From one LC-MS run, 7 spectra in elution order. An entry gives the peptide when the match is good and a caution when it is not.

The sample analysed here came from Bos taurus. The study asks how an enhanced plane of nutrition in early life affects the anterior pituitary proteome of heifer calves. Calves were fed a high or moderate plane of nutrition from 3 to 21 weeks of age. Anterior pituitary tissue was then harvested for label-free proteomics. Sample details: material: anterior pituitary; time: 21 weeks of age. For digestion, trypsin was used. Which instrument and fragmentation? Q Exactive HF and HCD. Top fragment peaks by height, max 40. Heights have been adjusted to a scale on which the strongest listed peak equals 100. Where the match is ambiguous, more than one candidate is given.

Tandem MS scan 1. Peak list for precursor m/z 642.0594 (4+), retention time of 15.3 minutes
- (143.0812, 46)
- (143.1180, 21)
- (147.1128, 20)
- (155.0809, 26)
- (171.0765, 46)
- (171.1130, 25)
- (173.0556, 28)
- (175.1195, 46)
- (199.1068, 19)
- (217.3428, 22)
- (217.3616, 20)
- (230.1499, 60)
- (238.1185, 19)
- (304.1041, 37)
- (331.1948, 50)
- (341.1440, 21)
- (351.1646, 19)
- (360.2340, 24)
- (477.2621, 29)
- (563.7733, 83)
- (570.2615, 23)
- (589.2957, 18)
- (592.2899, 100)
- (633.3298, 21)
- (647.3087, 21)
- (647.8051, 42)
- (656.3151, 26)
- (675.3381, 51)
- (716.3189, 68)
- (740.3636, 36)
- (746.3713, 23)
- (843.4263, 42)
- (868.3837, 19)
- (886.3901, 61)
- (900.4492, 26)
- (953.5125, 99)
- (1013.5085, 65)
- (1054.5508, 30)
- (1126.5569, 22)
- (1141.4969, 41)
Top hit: GDTGAKGEP[Oxidation]GPTGIQGP[Oxidation]P[Oxidation]GPAGEEGKR
Confidence: moderate
Explained peaks:
- (143.0812, 46) <internal-P[Oxidation]G-CO>
- (143.1180, 21) <internal-GI-CO>
- (147.1128, 20) <?>
- (155.0809, 26) <internal-GP>
- (171.0765, 46) <internal-P[Oxidation]G>
- (171.1130, 25) <internal-GI>
- (173.0556, 28) <b2>
- (175.1195, 46) <y1>
- (199.1068, 19) <internal-PT>
- (217.3428, 22) <?>
- (217.3616, 20) <?>
- (230.1499, 60) <?>
- (238.1185, 19) <?>
- (304.1041, 37) <?>
- (331.1948, 50) <?>
- (341.1440, 21) <internal-GP[Oxidation]P[Oxidation]G>
- (351.1646, 19) <?>
- (360.2340, 24) <y3>
- (477.2621, 29) <?>
- (563.7733, 83) <y11²⁺>
- (570.2615, 23) <b7-NH3>
- (589.2957, 18) <?>
- (592.2899, 100) <y12²⁺>
- (633.3298, 21) <?>
- (647.3087, 21) <y13-H2O²⁺>
- (647.8051, 42) <y13-NH3²⁺>
- (656.3151, 26) <y13²⁺>
- (675.3381, 51) <y6>
- (716.3189, 68) <b8>
- (740.3636, 36) <?>
- (746.3713, 23) <y7>
- (843.4263, 42) <y8>
- (868.3837, 19) <b10-H2O>
- (886.3901, 61) <b10>
- (900.4492, 26) <y9>
- (953.5125, 99) <?>
- (1013.5085, 65) <y10>
- (1054.5508, 30) <?>
- (1126.5569, 22) <y11>
- (1141.4969, 41) <b13>

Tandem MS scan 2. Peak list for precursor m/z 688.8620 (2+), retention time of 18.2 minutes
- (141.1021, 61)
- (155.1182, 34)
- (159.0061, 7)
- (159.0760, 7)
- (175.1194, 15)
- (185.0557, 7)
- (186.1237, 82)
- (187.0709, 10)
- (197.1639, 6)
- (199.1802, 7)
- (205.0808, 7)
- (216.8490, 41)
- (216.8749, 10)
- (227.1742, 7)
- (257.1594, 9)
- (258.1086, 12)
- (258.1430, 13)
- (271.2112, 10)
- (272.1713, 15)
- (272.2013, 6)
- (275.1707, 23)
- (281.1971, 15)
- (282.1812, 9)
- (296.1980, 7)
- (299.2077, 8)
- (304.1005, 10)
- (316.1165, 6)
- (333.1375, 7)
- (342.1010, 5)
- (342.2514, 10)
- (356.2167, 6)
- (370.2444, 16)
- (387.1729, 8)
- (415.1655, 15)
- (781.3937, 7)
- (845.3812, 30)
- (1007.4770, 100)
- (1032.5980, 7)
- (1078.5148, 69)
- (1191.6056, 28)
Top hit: K[Carbamidomethyl]LAPEYEAAATR
Confidence: very weak
Other contenders: [Carbamidomethyl]-KLAPEYEAAATR [very weak]
The site of the modification is ambiguous.
Explained peaks under the best match:
- (141.1021, 61) <?>
- (155.1182, 34) <?>
- (159.0061, 7) <?>
- (159.0760, 7) <?>
- (175.1194, 15) <y1>
- (185.0557, 7) <?>
- (186.1237, 82) <?>
- (187.0709, 10) <?>
- (197.1639, 6) <?>
- (199.1802, 7) <?>
- (205.0808, 7) <?>
- (216.8490, 41) <?>
- (216.8749, 10) <?>
- (227.1742, 7) <?>
- (257.1594, 9) <?>
- (258.1086, 12) <?>
- (258.1430, 13) <?>
- (271.2112, 10) <a2>
- (272.1713, 15) <?>
- (272.2013, 6) <?>
- (275.1707, 23) <?>
- (281.1971, 15) <b2-H2O>
- (282.1812, 9) <b2-NH3>
- (296.1980, 7) <?>
- (299.2077, 8) <b2>
- (304.1005, 10) <?>
- (316.1165, 6) <?>
- (333.1375, 7) <?>
- (342.1010, 5) <?>
- (342.2514, 10) <a3>
- (356.2167, 6) <?>
- (370.2444, 16) <b3>
- (387.1729, 8) <?>
- (415.1655, 15) <?>
- (781.3937, 7) <y7>
- (845.3812, 30) <?>
- (1007.4770, 100) <y9>
- (1032.5980, 7) <?>
- (1078.5148, 69) <y10>
- (1191.6056, 28) <y11>

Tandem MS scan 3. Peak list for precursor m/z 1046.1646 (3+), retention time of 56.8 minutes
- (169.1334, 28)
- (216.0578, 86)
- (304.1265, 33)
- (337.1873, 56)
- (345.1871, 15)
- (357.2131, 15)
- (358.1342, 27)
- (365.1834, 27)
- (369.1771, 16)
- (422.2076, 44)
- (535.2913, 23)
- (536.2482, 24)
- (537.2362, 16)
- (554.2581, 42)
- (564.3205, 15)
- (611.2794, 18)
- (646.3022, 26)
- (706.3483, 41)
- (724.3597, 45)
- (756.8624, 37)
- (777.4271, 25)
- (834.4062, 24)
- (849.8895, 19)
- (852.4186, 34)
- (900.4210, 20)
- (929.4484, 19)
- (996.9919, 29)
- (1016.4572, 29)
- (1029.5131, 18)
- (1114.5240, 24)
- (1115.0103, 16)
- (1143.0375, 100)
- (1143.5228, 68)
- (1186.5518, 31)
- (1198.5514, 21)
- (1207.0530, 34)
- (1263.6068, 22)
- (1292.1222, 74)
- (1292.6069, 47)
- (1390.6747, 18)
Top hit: GDQGPVGLQGPVGFEGEP[Oxidation]GRP[Oxidation]GSP[Oxidation]GLP[Oxidation]GMP[Oxidation]GR
Confidence: very weak
Explained peaks:
- (169.1334, 28) <?>
- (216.0578, 86) <?>
- (304.1265, 33) <?>
- (337.1873, 56) <?>
- (345.1871, 15) <y3>
- (357.2131, 15) <?>
- (358.1342, 27) <b4>
- (365.1834, 27) <?>
- (369.1771, 16) <?>
- (422.2076, 44) <?>
- (535.2913, 23) <?>
- (536.2482, 24) <b6-H2O>
- (537.2362, 16) <b6-NH3>
- (554.2581, 42) <b6>
- (564.3205, 15) <?>
- (611.2794, 18) <b7>
- (646.3022, 26) <y6>
- (706.3483, 41) <b8-H2O>
- (724.3597, 45) <b8>
- (756.8624, 37) <y15²⁺>
- (777.4271, 25) <?>
- (834.4062, 24) <b9-H2O>
- (849.8895, 19) <y17²⁺>
- (852.4186, 34) <b9>
- (900.4210, 20) <?>
- (929.4484, 19) <y9>
- (996.9919, 29) <?>
- (1016.4572, 29) <y20²⁺>
- (1029.5131, 18) <?>
- (1114.5240, 24) <y22²⁺>
- (1115.0103, 16) <?>
- (1143.0375, 100) <y23²⁺>
- (1143.5228, 68) <?>
- (1186.5518, 31) <y12>
- (1198.5514, 21) <y24-NH3²⁺>
- (1207.0530, 34) <y24²⁺>
- (1263.6068, 22) <y25²⁺>
- (1292.1222, 74) <y26²⁺>
- (1292.6069, 47) <b14-NH3>
- (1390.6747, 18) <?>

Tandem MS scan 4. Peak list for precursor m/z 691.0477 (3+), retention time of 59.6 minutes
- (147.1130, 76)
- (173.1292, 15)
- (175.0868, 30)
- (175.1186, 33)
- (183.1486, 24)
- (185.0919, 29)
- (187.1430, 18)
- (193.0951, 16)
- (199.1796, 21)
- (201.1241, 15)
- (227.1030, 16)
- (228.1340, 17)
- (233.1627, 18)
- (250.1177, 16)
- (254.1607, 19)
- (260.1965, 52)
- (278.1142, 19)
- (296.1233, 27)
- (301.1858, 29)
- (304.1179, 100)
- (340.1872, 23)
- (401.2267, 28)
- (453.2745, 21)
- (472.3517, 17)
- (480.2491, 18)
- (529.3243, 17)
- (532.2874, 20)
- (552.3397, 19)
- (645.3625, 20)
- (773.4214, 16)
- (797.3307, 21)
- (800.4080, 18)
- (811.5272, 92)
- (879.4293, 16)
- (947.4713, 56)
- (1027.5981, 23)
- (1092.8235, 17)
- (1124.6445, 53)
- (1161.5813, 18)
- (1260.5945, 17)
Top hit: RPFKW[Oxidation]SEPSEPLELVIK
Confidence: moderate
Explained peaks:
- (147.1130, 76) <y1>
- (173.1292, 15) <?>
- (175.0868, 30) <?>
- (175.1186, 33) <?>
- (183.1486, 24) <?>
- (185.0919, 29) <internal-PS>
- (187.1430, 18) <?>
- (193.0951, 16) <?>
- (199.1796, 21) <?>
- (201.1241, 15) <?>
- (227.1030, 16) <internal-EP>
- (228.1340, 17) <?>
- (233.1627, 18) <?>
- (250.1177, 16) <?>
- (254.1607, 19) <b2>
- (260.1965, 52) <y2>
- (278.1142, 19) <?>
- (296.1233, 27) <?>
- (301.1858, 29) <?>
- (304.1179, 100) <?>
- (340.1872, 23) <internal-EPL>
- (401.2267, 28) <b3>
- (453.2745, 21) <?>
- (472.3517, 17) <y4>
- (480.2491, 18) <?>
- (529.3243, 17) <b4>
- (532.2874, 20) <?>
- (552.3397, 19) <internal-PLELV>
- (645.3625, 20) <?>
- (773.4214, 16) <?>
- (797.3307, 21) <?>
- (800.4080, 18) <b13²⁺>
- (811.5272, 92) <y7>
- (879.4293, 16) <?>
- (947.4713, 56) <b7>
- (1027.5981, 23) <y9>
- (1092.8235, 17) <?>
- (1124.6445, 53) <y10>
- (1161.5813, 18) <?>
- (1260.5945, 17) <b10>

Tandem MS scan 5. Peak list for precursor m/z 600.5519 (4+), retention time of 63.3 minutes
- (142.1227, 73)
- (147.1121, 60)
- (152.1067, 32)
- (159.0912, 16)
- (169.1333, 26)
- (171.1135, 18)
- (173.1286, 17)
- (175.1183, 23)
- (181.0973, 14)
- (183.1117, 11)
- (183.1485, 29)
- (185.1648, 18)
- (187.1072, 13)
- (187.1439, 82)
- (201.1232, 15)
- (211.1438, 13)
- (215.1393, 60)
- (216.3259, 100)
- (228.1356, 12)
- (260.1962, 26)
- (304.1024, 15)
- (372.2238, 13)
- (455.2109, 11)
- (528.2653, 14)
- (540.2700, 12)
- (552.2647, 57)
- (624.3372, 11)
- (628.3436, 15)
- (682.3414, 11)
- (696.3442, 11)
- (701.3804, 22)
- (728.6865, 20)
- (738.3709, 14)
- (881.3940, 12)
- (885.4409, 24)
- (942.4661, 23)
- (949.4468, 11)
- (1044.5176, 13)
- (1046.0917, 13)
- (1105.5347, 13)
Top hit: LTPPLEDSRFHYGFNSNYLK picked at isotope +1
Confidence: strong
PTMs: none | Cleavages seen: 9 of 19 | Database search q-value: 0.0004 | Protein match: Epoxide hydrolase 1 (EPHX1, A0A3Q1M9R4)
Explained peaks:
- (142.1227, 73) <?>
- (147.1121, 60) <y1>
- (152.1067, 32) <?>
- (159.0912, 16) <?>
- (169.1333, 26) <?>
- (171.1135, 18) <?>
- (173.1286, 17) <?>
- (175.1183, 23) <?>
- (181.0973, 14) <?>
- (183.1117, 11) <?>
- (183.1485, 29) <?>
- (185.1648, 18) <?>
- (187.1072, 13) <?>
- (187.1439, 82) <a2>
- (201.1232, 15) <?>
- (211.1438, 13) <?>
- (215.1393, 60) <b2>
- (216.3259, 100) <?>
- (228.1356, 12) <?>
- (260.1962, 26) <y2>
- (304.1024, 15) <?>
- (372.2238, 13) <?>
- (455.2109, 11) <internal-PLED>
- (528.2653, 14) <internal-SRFH>
- (540.2700, 12) <?>
- (552.2647, 57) <internal-PPLED>
- (624.3372, 11) <y5>
- (628.3436, 15) <?>
- (682.3414, 11) <?>
- (696.3442, 11) <y17³⁺>
- (701.3804, 22) <?>
- (728.6865, 20) <y18³⁺>
- (738.3709, 14) <y6>
- (881.3940, 12) <?>
- (885.4409, 24) <y7>
- (942.4661, 23) <y8>
- (949.4468, 11) <?>
- (1044.5176, 13) <?>
- (1046.0917, 13) <?>
- (1105.5347, 13) <y9>

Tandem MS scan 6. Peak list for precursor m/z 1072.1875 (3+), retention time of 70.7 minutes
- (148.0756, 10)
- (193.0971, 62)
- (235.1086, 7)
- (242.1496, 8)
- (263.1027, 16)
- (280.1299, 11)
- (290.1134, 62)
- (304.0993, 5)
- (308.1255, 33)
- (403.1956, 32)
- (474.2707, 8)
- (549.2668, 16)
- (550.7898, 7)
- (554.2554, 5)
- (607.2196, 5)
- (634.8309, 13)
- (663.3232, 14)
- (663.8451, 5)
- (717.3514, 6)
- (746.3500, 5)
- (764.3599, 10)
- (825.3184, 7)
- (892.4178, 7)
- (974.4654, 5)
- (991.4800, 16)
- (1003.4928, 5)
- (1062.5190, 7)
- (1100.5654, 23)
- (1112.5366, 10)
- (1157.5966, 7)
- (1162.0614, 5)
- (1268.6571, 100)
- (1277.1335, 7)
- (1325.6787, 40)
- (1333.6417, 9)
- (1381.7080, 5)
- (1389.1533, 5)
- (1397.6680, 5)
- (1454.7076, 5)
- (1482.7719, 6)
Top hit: [Carbamidomethyl]-YSIQNTQVAFC[Carbamidomethyl]FSETIPAPTGKNEAQQK
Confidence: weak
Explained peaks:
- (148.0756, 10) <?>
- (193.0971, 62) <a1>
- (235.1086, 7) <internal-FS>
- (242.1496, 8) <internal-IQ>
- (263.1027, 16) <?>
- (280.1299, 11) <a2>
- (290.1134, 62) <b2-H2O>
- (304.0993, 5) <?>
- (308.1255, 33) <b2>
- (403.1956, 32) <b3-H2O>
- (474.2707, 8) <y4>
- (549.2668, 16) <b4>
- (550.7898, 7) <y10²⁺>
- (554.2554, 5) <?>
- (607.2196, 5) <?>
- (634.8309, 13) <y12²⁺>
- (663.3232, 14) <?>
- (663.8451, 5) <?>
- (717.3514, 6) <y6>
- (746.3500, 5) <b6-H2O>
- (764.3599, 10) <b6>
- (825.3184, 7) <?>
- (892.4178, 7) <b7>
- (974.4654, 5) <b8-NH3>
- (991.4800, 16) <b8>
- (1003.4928, 5) <y18²⁺>
- (1062.5190, 7) <b9>
- (1100.5654, 23) <y10>
- (1112.5366, 10) <y20²⁺>
- (1157.5966, 7) <?>
- (1162.0614, 5) <y21²⁺>
- (1268.6571, 100) <y12>
- (1277.1335, 7) <?>
- (1325.6787, 40) <?>
- (1333.6417, 9) <y24²⁺>
- (1381.7080, 5) <?>
- (1389.1533, 5) <y25-NH3²⁺>
- (1397.6680, 5) <y25²⁺>
- (1454.7076, 5) <?>
- (1482.7719, 6) <y14>

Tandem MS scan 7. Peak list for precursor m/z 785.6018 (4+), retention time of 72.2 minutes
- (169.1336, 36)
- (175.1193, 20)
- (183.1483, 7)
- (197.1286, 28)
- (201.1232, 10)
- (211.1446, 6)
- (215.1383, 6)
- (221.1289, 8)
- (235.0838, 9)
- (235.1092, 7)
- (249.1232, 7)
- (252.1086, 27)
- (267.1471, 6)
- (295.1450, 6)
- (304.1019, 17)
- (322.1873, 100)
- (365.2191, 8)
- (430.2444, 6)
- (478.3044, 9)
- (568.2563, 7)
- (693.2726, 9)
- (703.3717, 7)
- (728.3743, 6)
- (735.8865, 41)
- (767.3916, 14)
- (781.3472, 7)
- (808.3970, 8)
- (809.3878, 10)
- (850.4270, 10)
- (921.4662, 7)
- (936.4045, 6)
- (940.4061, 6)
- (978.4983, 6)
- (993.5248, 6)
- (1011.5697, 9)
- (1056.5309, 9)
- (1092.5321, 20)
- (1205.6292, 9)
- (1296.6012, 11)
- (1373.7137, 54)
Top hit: HNMC[Carbamidomethyl]GDTEEERIRVDIMENQIMDFR picked at isotope +1
Confidence: strong
PTMs: carbamidomethylation on C4 | Cleavages seen: 6 of 24 | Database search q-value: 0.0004 | Protein match: Glutathione S-transferase (GSTM3, Q2KIV8)
Explained peaks:
- (169.1336, 36) <?>
- (175.1193, 20) <y1>
- (183.1483, 7) <?>
- (197.1286, 28) <?>
- (201.1232, 10) <?>
- (211.1446, 6) <?>
- (215.1383, 6) <?>
- (221.1289, 8) <?>
- (235.0838, 9) <b2-NH3>
- (235.1092, 7) <?>
- (249.1232, 7) <?>
- (252.1086, 27) <b2>
- (267.1471, 6) <?>
- (295.1450, 6) <?>
- (304.1019, 17) <?>
- (322.1873, 100) <y2>
- (365.2191, 8) <?>
- (430.2444, 6) <?>
- (478.3044, 9) <?>
- (568.2563, 7) <y4>
- (693.2726, 9) <?>
- (703.3717, 7) <?>
- (728.3743, 6) <?>
- (735.8865, 41) <?>
- (767.3916, 14) <?>
- (781.3472, 7) <?>
- (808.3970, 8) <?>
- (809.3878, 10) <y6>
- (850.4270, 10) <?>
- (921.4662, 7) <?>
- (936.4045, 6) <?>
- (940.4061, 6) <?>
- (978.4983, 6) <?>
- (993.5248, 6) <?>
- (1011.5697, 9) <?>
- (1056.5309, 9) <?>
- (1092.5321, 20) <?>
- (1205.6292, 9) <?>
- (1296.6012, 11) <y10>
- (1373.7137, 54) <?>